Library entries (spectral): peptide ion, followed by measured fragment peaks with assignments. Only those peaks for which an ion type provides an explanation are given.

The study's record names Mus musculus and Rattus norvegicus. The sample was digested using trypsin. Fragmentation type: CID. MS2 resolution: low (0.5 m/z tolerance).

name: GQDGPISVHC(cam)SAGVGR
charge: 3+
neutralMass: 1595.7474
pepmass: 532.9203
moz: [706.6, 649.0, 620.5, 422.3, 186.0, 546.2, 331.1, 284.0, 388.2, 459.2, 301.1]
height: [100, 39, 20, 14, 4, 3, 3, 3, 3, 2, 2]
ion: ["y14^2+", "y13^2+", "y12^2+", "y8^2+", "b2", "y6", "y3", "b3-NH3", "y4", "y5", "b3"]
Confidence: 99%